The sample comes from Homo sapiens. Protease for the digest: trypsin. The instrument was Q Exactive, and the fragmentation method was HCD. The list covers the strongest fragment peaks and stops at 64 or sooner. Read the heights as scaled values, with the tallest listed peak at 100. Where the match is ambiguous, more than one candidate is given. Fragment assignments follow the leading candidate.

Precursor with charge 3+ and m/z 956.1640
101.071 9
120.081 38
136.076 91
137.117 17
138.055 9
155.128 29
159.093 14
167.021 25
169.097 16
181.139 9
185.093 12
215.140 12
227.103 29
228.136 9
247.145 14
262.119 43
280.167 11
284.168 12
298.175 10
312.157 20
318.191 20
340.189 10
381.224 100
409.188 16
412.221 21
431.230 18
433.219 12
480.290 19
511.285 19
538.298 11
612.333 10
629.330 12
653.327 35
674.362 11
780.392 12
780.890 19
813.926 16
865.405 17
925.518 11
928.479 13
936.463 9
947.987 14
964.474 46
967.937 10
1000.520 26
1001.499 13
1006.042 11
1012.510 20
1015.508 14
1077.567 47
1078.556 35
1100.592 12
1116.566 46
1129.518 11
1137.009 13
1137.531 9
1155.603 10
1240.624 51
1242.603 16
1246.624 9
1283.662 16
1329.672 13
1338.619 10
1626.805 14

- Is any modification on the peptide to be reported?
  Modified: yes (a heavy SILAC label on K26).

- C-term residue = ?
  That is lysine (K).

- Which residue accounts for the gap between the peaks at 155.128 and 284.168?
  The match is glutamate (E): gap 129.040, residue mass 129.043.

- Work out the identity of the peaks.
  155.128 -> y1; 284.168 -> y2; 381.224 -> y3; 480.290 -> y4; 928.479 -> y8; 1015.508 -> y9; 1116.566 -> y10; 1329.672 -> y12; 813.926 -> y15++; 538.298 -> b5; 653.327 -> b6; 865.405 -> b8; 964.474 -> b9; 1077.567 -> b10; 1240.624 -> b11; 137.117 -> y1-H2O; 1283.662 -> b24-NH3++; 185.093 -> int(PS); 227.103 -> int(PE); 228.136 -> int(LN); 280.167 -> int(PSL-H2O); 298.175 -> int(PSL); 312.157 -> int(PDV); 412.221 -> int(PSLN); 511.285 -> int(PSLNV); 612.333 -> int(PSLNVT); 120.081 -> F immonium; 136.076 -> Y immonium

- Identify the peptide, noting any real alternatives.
  1. SLSHIDPDVLYPSLNVTSFDSVVPEK(+8): almost certain, 99%

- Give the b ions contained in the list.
  b5, b6, b8, b9, b10 and b11.